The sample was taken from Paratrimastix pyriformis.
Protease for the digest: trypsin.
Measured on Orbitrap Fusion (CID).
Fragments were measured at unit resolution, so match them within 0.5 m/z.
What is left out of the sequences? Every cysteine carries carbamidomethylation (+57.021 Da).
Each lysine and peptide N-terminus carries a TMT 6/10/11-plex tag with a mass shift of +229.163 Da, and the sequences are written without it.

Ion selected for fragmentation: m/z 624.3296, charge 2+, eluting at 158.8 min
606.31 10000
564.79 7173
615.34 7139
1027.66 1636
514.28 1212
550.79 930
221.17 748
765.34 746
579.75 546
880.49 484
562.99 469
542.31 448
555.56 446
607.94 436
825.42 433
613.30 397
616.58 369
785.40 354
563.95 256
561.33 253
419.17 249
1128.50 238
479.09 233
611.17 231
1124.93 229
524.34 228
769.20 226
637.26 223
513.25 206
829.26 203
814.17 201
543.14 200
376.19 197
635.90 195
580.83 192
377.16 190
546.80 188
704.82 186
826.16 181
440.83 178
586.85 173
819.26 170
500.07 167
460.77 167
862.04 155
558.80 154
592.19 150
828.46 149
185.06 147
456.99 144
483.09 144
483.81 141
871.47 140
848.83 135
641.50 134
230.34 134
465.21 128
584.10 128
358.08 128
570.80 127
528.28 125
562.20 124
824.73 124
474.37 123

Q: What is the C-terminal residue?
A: Residue: threonine (T).

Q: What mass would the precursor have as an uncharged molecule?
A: Applying (m/z − 1.00728) × 2 yields 1246.645 Da.

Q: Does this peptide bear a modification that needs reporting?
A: None to report.

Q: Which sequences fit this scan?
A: FFLQDFTT, 0.99

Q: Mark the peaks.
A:
ion	m/z
y2	221.17
b2	524.34
y5	611.17
precursor-H2O++	615.34
b3	637.26
b4	765.34
b5	880.49
b6	1027.66
b7	1128.50

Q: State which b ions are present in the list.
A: b2, b3, b4, b5, b6 and b7.

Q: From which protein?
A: TmcB/TmcC TPR repeats domain-containing protein (PAPYR_1365, A0ABQ8UZF1), residues 365 to 372.

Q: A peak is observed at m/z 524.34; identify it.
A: Ion: b2. m/z: 524.34. Corresponds to the first 2 residues (FF), charge 1+.